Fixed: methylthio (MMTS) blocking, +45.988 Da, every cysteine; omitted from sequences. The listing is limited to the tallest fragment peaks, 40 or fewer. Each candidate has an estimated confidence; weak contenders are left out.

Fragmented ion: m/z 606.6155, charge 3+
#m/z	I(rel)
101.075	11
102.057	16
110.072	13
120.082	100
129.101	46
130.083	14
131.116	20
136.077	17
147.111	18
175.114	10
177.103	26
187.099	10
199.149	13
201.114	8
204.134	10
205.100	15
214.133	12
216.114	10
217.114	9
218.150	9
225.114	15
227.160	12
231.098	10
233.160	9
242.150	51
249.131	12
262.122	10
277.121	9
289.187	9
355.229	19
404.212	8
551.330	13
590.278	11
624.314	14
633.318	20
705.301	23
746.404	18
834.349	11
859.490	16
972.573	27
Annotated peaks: 147.111 = y1; 218.150 = y2; 289.187 = y3; 404.212 = y4; 590.278 = y6; 705.301 = y7; 834.349 = y8; 624.314 = b6; 129.101 = y1-H2O; 102.057 = imm E; 120.082 = imm F
First choice: SKGFGFVNFEDADDAAK 99%
Modifications: none
Molecular formula: C81H116N20O28
Monoisotopic mass: 1816.8268 Da
Precursor mass error: -1.2 ppm
Matched intensity: 38%
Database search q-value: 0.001
Measured neutral mass: 1816.825 Da
Order not shown by the fragments: S1-F6, V7-F9, A12-D13

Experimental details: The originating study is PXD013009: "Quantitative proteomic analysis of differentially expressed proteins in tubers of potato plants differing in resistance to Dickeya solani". In terms of species, the sample is from Solanum tuberosum. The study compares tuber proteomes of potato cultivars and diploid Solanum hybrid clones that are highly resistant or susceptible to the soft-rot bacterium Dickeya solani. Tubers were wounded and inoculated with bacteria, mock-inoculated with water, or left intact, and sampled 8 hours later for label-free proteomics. Sample conditions: material: tuber tissue. Digestion: trypsin. Data acquired on Q Exactive.